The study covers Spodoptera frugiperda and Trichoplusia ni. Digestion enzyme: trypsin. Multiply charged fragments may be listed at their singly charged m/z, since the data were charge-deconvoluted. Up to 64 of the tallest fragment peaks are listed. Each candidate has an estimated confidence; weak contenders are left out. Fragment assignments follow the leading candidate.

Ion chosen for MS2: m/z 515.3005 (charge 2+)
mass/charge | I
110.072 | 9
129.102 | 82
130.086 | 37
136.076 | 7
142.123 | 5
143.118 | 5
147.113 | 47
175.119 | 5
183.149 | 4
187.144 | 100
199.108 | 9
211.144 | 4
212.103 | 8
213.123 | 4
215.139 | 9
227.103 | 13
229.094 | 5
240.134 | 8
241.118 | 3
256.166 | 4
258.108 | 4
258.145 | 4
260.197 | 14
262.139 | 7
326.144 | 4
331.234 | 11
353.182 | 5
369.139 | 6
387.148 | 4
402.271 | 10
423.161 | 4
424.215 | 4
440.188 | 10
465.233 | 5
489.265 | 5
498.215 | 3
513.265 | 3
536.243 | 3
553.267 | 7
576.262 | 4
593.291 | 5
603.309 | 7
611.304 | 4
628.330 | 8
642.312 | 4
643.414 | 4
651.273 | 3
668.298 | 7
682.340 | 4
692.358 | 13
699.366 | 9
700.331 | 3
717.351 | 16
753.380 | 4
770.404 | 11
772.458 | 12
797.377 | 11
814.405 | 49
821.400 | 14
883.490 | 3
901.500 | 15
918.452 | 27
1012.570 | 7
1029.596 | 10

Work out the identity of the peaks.
ion	m/z
y1-H2O	129.10
y1	147.11
y1-NH3	130.09
y8	901.50
y2	260.20
y7	772.46
b7	770.40
y3	331.23
parent	1029.60
y4	402.27
b6	699.37
b2-H2O	240.13
b5	628.33
b7-NH3	753.38
b5-NH3	611.30
int LAA	256.17
y6	643.41
b2	258.15
b6-NH3	682.34
b2-NH3	241.12
b8	883.49
b4-NH3	498.22

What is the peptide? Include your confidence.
{"KEEQLAALK": "very high"}

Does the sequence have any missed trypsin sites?
1 left uncut: after K1.

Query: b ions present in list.
b2, b5, b6, b7 and b8.

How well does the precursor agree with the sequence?
The expected m/z is 515.3006, making the error -0.2 ppm.

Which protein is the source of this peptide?
Serrate RNA effector molecule homolog (LOC118279610, A0A9R0DWT5, Spodoptera frugiperda), residues 206 to 214; the same sequence is also encoded elsewhere (other genes: 1).